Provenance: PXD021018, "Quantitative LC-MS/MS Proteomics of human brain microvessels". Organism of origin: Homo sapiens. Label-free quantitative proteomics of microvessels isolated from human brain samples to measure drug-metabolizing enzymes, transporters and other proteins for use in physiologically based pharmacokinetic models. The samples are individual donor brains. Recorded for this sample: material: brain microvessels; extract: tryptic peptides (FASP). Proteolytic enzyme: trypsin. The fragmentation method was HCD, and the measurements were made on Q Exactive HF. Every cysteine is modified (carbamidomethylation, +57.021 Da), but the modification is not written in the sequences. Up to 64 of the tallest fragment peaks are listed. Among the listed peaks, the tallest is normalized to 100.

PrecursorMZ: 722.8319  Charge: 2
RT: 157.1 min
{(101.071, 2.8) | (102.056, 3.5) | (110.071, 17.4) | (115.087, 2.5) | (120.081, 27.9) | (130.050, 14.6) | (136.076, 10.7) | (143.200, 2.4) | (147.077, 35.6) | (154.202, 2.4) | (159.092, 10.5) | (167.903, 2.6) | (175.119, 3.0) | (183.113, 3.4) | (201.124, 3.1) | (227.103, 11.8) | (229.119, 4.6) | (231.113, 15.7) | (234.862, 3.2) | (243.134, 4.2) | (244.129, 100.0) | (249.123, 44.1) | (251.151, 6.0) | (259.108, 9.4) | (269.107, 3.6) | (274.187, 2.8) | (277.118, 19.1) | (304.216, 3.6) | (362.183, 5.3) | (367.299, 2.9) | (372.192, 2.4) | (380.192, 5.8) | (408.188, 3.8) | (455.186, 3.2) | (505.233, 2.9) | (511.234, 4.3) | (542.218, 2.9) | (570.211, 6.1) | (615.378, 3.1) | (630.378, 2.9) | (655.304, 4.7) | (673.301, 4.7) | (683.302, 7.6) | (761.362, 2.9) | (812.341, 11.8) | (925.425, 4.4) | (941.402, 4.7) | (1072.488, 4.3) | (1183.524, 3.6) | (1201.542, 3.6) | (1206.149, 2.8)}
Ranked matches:
#1 EFIDWMHLEPQ [0.99]
Molecular formula: C67H93N15O19S
Monoisotopic mass: 1443.6493 Da
Matched intensity: 78%
Source protein: Utrophin (UTRN, P46939)
Neutral mass: 1443.649 Da
Peptide ends: one end was not made by the enzyme
Residues the ladder does not order: E1-F2, I3-D4, W5-L8
Ions assigned: y2 at 244.13, a2 at 249.12, y1 at 147.08, imm F at 120.08, b2 at 277.12, imm H at 110.07, y1-NH3 at 130.05, y2-NH3 at 227.10, imm W at 159.09, b2-H2O at 259.11, internal DWMH at 570.21, internal HL at 251.15, internal HLE at 380.19, internal HLE-H2O at 362.18, b7-H2O at 941.40, b5-H2O at 673.30, internal ID at 229.12, b8 at 1072.49, internal MHLE at 511.23, internal LE at 243.13, internal MH at 269.11, b9-H2O at 1183.52, b9 at 1201.54, a1 at 102.06, internal WMH at 455.19, internal ID-CO at 201.12, b4 at 505.23, imm Q at 101.07, b3-H2O at 372.19